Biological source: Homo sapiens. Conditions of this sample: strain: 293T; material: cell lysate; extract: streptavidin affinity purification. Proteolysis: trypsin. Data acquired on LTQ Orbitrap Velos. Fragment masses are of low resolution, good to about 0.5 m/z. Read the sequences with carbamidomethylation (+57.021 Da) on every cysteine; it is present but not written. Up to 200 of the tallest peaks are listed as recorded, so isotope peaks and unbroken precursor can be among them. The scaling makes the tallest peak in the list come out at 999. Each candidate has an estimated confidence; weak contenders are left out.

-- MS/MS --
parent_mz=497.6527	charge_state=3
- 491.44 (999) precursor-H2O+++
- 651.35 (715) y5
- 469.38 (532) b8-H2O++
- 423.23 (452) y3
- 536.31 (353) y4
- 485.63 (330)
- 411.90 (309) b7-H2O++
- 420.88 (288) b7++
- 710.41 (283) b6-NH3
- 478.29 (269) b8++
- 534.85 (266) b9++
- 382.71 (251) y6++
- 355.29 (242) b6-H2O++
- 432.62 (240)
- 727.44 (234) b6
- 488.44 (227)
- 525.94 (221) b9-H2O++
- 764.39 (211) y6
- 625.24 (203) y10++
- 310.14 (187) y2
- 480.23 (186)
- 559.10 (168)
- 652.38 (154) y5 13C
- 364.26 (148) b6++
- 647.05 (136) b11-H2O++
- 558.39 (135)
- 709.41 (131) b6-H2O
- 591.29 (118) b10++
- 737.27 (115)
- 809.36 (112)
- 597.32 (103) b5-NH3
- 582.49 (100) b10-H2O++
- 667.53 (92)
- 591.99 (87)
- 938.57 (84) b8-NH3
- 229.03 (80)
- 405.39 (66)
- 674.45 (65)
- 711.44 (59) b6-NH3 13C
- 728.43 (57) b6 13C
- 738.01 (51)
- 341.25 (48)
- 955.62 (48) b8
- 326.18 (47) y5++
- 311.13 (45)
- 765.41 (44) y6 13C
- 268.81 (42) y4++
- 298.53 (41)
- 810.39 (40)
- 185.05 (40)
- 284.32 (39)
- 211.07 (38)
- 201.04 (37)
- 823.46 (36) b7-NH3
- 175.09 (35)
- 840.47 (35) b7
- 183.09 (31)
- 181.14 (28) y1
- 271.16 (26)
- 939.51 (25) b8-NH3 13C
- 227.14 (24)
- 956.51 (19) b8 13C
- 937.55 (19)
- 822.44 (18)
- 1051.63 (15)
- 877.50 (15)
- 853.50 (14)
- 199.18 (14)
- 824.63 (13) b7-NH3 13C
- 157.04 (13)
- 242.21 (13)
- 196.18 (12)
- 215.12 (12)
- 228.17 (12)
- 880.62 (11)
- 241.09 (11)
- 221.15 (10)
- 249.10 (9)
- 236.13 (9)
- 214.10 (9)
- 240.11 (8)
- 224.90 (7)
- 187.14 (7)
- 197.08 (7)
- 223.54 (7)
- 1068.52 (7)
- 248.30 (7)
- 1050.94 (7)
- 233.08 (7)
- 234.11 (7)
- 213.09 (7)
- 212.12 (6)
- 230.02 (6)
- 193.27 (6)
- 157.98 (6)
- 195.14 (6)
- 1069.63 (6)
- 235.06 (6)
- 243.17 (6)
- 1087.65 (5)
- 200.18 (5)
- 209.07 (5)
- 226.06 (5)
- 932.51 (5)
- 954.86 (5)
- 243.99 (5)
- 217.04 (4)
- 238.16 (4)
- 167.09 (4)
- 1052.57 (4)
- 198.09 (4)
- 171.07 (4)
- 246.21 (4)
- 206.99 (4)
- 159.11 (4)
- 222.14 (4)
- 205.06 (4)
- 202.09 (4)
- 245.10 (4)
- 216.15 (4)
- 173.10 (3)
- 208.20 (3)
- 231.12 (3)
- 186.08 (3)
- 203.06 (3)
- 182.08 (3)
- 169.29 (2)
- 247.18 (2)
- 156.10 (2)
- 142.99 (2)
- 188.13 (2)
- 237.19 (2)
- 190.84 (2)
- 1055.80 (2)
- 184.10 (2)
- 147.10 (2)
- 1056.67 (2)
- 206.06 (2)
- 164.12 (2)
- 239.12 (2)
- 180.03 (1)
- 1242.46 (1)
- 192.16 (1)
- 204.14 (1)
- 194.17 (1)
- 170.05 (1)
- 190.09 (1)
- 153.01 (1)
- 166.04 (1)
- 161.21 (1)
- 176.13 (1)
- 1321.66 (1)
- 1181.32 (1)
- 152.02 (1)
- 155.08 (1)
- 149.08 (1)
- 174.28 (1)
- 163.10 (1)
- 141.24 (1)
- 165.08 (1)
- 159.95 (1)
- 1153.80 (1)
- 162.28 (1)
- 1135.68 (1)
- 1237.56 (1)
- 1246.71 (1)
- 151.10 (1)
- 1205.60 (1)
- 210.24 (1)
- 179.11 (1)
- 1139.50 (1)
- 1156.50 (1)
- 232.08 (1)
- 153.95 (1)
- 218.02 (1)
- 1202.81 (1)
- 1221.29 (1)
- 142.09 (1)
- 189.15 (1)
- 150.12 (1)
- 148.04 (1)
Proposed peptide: QLR[Label:13C(6)]PLLLDLLER[Label:13C(6)]
Estimated confidence: 99%
Mods: a heavy SILAC label on R3 and a heavy SILAC label on R12
Formula: C55[13C]12H119N19O18
Calculated monoisotopic mass: 1489.9383 Da
Explained intensity: 72%
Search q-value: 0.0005
Protein: Midasin (MDN1, Q9NU22)
Observed mass: 1489.936 Da